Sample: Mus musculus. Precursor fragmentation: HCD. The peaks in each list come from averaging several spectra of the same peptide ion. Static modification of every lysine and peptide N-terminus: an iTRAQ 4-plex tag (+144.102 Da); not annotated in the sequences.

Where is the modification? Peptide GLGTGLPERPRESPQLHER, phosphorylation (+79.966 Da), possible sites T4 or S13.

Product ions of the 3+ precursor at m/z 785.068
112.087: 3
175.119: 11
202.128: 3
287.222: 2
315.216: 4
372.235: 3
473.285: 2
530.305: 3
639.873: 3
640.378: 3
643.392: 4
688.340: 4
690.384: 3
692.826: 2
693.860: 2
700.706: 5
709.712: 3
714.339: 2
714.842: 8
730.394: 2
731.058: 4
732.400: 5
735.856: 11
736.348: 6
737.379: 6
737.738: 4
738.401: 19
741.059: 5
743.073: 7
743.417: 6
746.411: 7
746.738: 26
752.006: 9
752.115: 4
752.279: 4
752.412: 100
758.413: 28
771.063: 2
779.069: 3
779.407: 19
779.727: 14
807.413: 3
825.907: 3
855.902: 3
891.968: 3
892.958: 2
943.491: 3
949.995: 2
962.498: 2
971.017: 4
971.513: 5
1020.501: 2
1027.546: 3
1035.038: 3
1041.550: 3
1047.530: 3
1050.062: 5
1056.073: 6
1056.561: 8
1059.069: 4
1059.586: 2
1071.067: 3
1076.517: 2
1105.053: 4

Site: S13. Peptide: GLGTGLPERPRES(ph)PQLHER. ion(s): b5+ at 530.305, b6+ at 643.392 and y13++ at 855.902 | fits: S13 | does not fit: T4.

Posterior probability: 99%
Interpreted peaks:
y1+ +R: 175.119
y6+: 779.407
y13++: 855.902
y18++: 1076.517
b1+ +G: 202.128
b2+ +L: 315.216
b3+ +G: 372.235
b4+ +T: 473.285
b5+ +G: 530.305
b6+ +L: 643.392
b11++: 639.873
y11-H3PO4++: 693.860
y12-H3PO4++: 758.413
y17-H3PO4++: 971.017
y18-H3PO4++: 1027.546
a2+: 287.222
precursor-H3PO4+++: 752.412
precursor-H2O+++: 779.069
imm(R-NH3): 112.087
b11++ M+1: 640.378
y17-H3PO4++ M+1: 971.513